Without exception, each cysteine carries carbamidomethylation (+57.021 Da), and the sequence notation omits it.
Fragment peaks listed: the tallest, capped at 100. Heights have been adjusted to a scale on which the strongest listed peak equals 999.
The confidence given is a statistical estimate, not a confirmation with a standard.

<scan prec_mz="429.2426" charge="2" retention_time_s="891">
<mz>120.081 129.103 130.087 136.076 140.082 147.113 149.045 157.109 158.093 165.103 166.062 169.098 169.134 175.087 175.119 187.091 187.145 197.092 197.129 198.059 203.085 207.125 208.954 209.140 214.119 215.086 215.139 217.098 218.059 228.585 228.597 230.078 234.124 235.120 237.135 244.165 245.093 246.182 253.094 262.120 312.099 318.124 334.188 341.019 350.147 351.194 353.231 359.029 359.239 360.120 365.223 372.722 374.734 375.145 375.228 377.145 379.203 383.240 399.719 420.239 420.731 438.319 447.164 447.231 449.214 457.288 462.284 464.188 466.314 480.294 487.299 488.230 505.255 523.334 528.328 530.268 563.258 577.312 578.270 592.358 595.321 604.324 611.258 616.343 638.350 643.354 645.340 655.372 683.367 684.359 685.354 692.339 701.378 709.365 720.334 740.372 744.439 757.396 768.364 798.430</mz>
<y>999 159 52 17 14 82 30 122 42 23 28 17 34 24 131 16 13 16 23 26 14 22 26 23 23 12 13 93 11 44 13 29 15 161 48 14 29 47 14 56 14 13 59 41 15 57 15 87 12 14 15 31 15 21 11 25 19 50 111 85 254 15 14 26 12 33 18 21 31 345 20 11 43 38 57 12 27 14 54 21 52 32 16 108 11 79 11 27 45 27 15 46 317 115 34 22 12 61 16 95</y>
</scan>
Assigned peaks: y1 +R 175.119, y4 +LGC 505.255, y5 +V 604.324, y6 +P 701.378, y6(2+) 351.194, b3 +RPV 353.231, b4 +L 466.314, b5 +G 523.334, b6 +C 683.367, y1-H2O 157.109, y1-NH3 158.093, y2-NH3 318.124, y3-NH3 375.145, y4-NH3 488.230, b2-NH3 237.135, a4 438.319, a6 655.372, parent-H2O(2+) 420.239, parent-NH3(2+) 420.731
Peptide: RPVLGCR
Est. probability: 99%
Alternatives: none close
PTMs: only the fixed ones
Chemical formula: C35H64N14O9S
Theoretical neutral mass: 856.4701 Da
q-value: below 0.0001
Protein's organism: Homo sapiens
Looks chimeric with: FNDPHVK (2+, m/z 428.72): y1 147.113, y2 246.182, b2 262.120, b3 377.145, y3 383.240, y4 480.294, y5 595.321, b5 611.258, y6 709.365

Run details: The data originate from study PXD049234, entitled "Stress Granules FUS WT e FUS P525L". The biological source of the sample is Homo sapiens. Proteins were subjected to digestion with trypsin. Setup: Orbitrap Exploris 480, HCD.